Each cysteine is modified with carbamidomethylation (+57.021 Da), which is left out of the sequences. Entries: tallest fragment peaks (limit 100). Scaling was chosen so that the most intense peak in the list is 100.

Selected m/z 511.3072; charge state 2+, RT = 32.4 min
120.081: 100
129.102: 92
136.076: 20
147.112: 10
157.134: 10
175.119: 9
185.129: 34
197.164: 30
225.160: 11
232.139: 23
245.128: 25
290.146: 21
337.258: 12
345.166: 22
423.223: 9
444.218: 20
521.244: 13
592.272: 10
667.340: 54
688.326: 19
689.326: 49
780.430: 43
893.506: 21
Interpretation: KLLPFFEK
Confidence in the match: 0.99
Runners-up: none found
PTMs: none; Calculated mass: 1020.6008 Da; Precursor error: -0.9 ppm; Matched intensity: 54%; Backbone bonds with an ion: 5 of 7; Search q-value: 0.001; From protein: 40S ribosomal protein S6 (BN1205_008650, B9PVR5); Protein positions: 23-30; Measured neutral mass: 1020.600 Da; Stretches of unproven order: P4-F5, F6-E7
Interpreted peaks: 120.081 (F immonium); 129.102 (y1-H2O); 147.112 (y1); 225.160 (b2-NH3); 337.258 (b3-H2O); 423.223 (y3); 667.340 (y5); 780.430 (y6); 893.506 (y7)

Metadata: This one is from Toxoplasma gondii RH. The study sought to identify conoid-associated proteins in Toxoplasma gondii tachyzoites by proximity biotinylation (BioID). Three apical bait proteins (SAS6L, RNG2, MORN3) were fused to the biotin ligase BirA*, and streptavidin-enriched proteins were compared with those from the untagged parental line by label-free spectral counting. Experimental condition: strain: RH Δku80 TATi; material: tachyzoites; treatment: biotin; dose: 150 µM; time: 24 h; medium: ED1 medium in human foreskin fibroblasts; extract: streptavidin pulldown. The peptides result from digestion with trypsin. Instrument used: Q Exactive.